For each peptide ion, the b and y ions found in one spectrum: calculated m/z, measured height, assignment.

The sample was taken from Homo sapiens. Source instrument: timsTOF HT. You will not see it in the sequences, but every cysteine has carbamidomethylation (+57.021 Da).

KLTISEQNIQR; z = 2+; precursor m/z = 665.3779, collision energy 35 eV
242.186[230] b2
303.178[288] y2
343.234[280] b3
416.262[107] y3
456.318[219] b4
530.305[258] y4
543.350[162] b5
658.363[236] y5
672.393[107] b6
787.406[523] y6
800.451[121] b7
874.438[964] y7
914.494[181] b8
987.522[581] y8
1027.578[121] b9
1088.569[1000] y9
1155.637[101] b10
1201.654[378] y10

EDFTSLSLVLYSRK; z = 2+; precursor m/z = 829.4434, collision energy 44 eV
392.145[800] b3
493.193[1000] b4
553.309[557] y4
666.393[829] y5
765.462[614] y6
878.546[872] y7
965.578[943] y8
1078.662[557] y9
1165.694[771] y10
1266.742[414] y11

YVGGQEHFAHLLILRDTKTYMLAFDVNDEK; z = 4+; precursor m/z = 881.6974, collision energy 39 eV
263.139[640] b2
276.155[368] y2
505.225[581] y4
505.241[419] b5
604.294[382] y5
620.299[412] b11^2
676.841[309] b12^2
719.321[559] y6
771.342[272] b7
789.925[463] b14^2
866.389[1000] y7
918.410[294] b8
937.426[375] y8
1050.510[757] y9
1086.554[581] y18^2
1090.584[390] b19^2
1143.096[427] y19^2
1329.697[404] b23^2

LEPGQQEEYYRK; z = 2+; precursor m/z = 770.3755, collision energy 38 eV
303.214[800] y2
466.277[311] y3
525.267[978] b5
629.341[1000] y4
653.325[355] b6
758.383[556] y5
1015.484[489] y7
1200.564[556] y9
1297.617[711] y10

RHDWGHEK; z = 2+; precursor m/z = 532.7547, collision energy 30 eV
276.155[591] y2
294.167[875] b2
409.194[1000] b3
413.214[477] y3
470.236[977] y4
595.274[614] b4
652.295[591] b5
656.315[477] y5
771.342[909] y6
789.354[716] b6
908.401[580] y7
918.397[420] b7

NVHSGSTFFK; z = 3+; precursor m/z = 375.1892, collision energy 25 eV
214.119[553] b2
221.128[286] y3^2
294.181[1000] y2
351.178[255] b3
438.210[404] b4
441.250[727] y3
455.725[335] y8^2
495.231[516] b5
505.259[311] y9^2
542.297[360] y4
582.263[758] b6
629.329[541] y5
683.311[323] b7
686.351[373] y6
773.383[665] y7

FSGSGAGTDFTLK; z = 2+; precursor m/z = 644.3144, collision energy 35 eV
623.340[273] y5
781.409[649] y7
852.446[455] y8
909.468[1000] y9
1053.521[455] y11
1140.553[428] y12

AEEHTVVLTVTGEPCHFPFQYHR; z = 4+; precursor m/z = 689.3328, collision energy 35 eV
334.156[328] b6^2
383.690[227] b7^2
424.214[336] y6^2
440.232[219] b8^2
467.188[219] b4
475.241[397] y3
490.756[292] b9^2
497.748[227] y7^2
566.278[539] y8^2
568.236[146] b5
590.814[486] b11^2
603.300[231] y4
619.325[194] b12^2
646.293[170] y9^2
667.305[1000] b6
694.819[340] y10^2
750.368[251] y5
759.341[304] y11^2
766.373[579] b7
787.852[806] y12^2
838.375[915] y13^2
847.421[814] y6
879.457[308] b8
887.910[332] y14^2
938.433[421] y15^2
980.505[158] b9
994.489[170] y7
1079.573[142] b10
1131.548[247] y8
1237.642[134] b12
1388.632[186] y10

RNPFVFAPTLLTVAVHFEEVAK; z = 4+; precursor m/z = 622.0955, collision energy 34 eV
381.208[611] b6^2
515.273[349] b4
575.304[929] y5
614.341[1000] b5
615.330[698] y11^2
671.872[595] y12^2
761.409[659] b6
832.446[230] b7
862.983[500] y16^2
1029.536[397] y9
1128.605[397] y10
1229.652[421] y11

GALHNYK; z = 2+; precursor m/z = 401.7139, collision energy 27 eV
310.176[185] y2
379.209[129] b4
424.219[554] y3
493.252[133] b5
561.278[1000] y4
656.315[193] b6
674.362[655] y5

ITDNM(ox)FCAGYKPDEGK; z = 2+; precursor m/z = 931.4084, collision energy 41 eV
215.139[596] b2
444.209[1000] b4
545.257[691] y5
591.244[575] b5
673.352[245] y6
893.436[468] y8
898.343[351] b7
964.473[500] y9
1124.504[415] y10
1317.560[606] b11

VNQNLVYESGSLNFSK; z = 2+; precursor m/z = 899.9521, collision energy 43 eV
234.145[126] y2
342.177[300] b3
381.213[238] y3
456.220[128] b4
495.256[342] y4
569.304[331] b5
608.340[96] y5
668.373[566] b6
695.372[102] y6
752.394[322] y7
831.436[81] b7
839.426[376] y8
960.479[159] b8
968.468[447] y9
1047.510[72] b9
1104.532[75] b10
1131.532[1000] y10
1191.564[58] b11
1230.600[201] y11
1304.648[109] b12
1343.684[77] y12
1457.727[95] y13
1585.786[86] y14

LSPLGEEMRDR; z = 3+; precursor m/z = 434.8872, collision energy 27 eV
289.147[159] y4^2
290.146[71] y2
298.176[100] b3
353.669[173] y5^2
411.260[126] b4
418.190[156] y6^2
446.701[1000] y7^2
503.243[967] y8^2
551.769[657] y9^2
577.287[88] y4
595.285[318] y10^2
706.330[111] y5
835.373[50] y6
892.394[433] y7
1005.478[73] y8

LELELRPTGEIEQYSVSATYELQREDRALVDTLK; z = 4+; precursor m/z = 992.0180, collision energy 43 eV
243.134[488] b2
356.218[358] b3
361.245[699] y3
476.271[691] y4
485.261[276] b4
515.798[561] y9^2
569.809[732] b10^2
598.345[439] b5
626.351[659] b11^2
690.872[902] b12^2
754.446[285] b6
754.901[911] b13^2
759.461[211] y7
836.433[772] b14^2
879.949[374] b15^2
975.518[610] y16^2
1011.037[789] y17^2
1054.553[732] y18^2
1104.087[333] y19^2
1138.610[659] b10
1147.603[1000] y20^2
1205.095[480] b21^2
1229.135[780] y21^2
1251.694[309] b11
1293.164[577] y22^2
1357.685[431] y23^2
1380.737[366] b12
1508.796[366] b13